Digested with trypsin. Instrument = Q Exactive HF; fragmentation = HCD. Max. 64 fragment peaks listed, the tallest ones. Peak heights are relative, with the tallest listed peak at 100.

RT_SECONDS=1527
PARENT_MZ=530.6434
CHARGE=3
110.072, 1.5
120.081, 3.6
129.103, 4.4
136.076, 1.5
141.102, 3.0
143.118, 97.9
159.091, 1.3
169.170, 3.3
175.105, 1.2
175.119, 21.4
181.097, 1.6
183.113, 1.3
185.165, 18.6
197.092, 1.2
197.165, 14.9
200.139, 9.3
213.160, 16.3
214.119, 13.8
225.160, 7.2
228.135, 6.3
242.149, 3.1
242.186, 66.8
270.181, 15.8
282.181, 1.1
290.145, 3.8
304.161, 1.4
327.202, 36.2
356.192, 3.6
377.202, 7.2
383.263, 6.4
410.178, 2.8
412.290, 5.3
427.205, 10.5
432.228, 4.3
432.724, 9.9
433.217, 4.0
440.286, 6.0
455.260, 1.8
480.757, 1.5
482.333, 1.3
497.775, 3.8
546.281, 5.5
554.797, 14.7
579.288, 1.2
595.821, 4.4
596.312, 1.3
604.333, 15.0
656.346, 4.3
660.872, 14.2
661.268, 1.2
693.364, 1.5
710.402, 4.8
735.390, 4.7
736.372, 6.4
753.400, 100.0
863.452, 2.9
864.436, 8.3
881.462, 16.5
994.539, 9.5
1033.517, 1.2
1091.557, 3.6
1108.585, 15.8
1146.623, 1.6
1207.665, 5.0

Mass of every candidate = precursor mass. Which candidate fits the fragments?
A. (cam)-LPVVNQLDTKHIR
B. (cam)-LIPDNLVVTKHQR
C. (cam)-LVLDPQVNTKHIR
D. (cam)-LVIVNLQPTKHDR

Candidate D. b and y ions matched to peaks: 2 for A, 2 for B, 7 for C and 17 for D.

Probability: 0.85
Peak labels: 753.400 (y6); 143.118 (a1); 242.186 (a2); 327.202 (internal IVN); 175.119 (y1); 185.165 (internal VI-CO); 881.462 (y7); 213.160 (internal VI); 1108.585 (y9); 270.181 (b2); 604.333 (y10²⁺); 554.797 (y9²⁺); 660.872 (y11²⁺); 214.119 (internal VN); 427.205 (y3); 432.724 (y7-NH3²⁺); 994.539 (y8); 200.139 (internal NL-CO); 864.436 (y7-NH3); 377.202 (y6²⁺); 383.263 (b3); 736.372 (y6-NH3); 228.135 (internal NL); 440.286 (internal IVNL); 546.281 (y9-NH3²⁺); 710.402 (y12²⁺); 735.390 (y6-H2O); 595.821 (y10-NH3²⁺); 432.228 (y7-H2O²⁺); 656.346 (y5); 497.775 (y8²⁺); 290.145 (y2); 356.192 (internal NLQ); 1091.557 (y9-NH3); 242.149 (internal LQ); 863.452 (y7-H2O); 410.178 (y3-NH3); 455.260 (internal VNLQ); 110.072 (immonium H); 482.333 (b4); 579.288 (internal PTKHD)